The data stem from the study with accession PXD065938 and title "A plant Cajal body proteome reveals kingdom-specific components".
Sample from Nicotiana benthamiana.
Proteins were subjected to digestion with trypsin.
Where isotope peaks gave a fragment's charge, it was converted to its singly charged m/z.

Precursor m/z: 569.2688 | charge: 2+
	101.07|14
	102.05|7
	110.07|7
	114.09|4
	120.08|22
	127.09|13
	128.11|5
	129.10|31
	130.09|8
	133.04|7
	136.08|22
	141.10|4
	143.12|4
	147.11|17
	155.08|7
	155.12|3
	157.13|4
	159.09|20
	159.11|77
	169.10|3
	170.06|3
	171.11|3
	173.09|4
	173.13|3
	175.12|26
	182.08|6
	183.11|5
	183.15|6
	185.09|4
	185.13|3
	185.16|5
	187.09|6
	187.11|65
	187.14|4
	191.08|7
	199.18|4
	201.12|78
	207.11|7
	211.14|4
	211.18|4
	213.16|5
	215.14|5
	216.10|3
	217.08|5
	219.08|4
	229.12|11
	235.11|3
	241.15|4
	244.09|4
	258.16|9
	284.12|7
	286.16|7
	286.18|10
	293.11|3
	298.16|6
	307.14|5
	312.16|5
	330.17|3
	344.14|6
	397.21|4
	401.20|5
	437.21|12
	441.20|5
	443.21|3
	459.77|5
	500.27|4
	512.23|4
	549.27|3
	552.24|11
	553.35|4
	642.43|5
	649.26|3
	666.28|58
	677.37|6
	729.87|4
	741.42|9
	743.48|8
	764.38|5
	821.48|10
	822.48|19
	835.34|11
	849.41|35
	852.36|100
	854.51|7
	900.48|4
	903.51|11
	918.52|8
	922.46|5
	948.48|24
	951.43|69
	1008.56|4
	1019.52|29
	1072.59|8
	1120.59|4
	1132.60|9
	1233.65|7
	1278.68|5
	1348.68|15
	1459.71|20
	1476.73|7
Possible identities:
  SVVWNDFDR: 0.99
Chemical formula: C51H72N14O16
Calculated mass: 1136.5251 Da
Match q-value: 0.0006
Stretches of unproven order: S1-V2, F7-D8
Peak labels: 175.12 is y1+, 437.21 is y3+, 552.24 is y4+, 666.28 is y5+, 852.36 is y6+, 951.43 is y7+, 187.11 is b2+, 286.18 is b3+, 649.26 is y5-NH3+, 835.34 is y6-NH3+, 169.10 is b2-H2O+, 159.11 is a2+, 258.16 is int. VW-CO, 286.16 is int. VW, 120.08 is imm F, 159.09 is imm W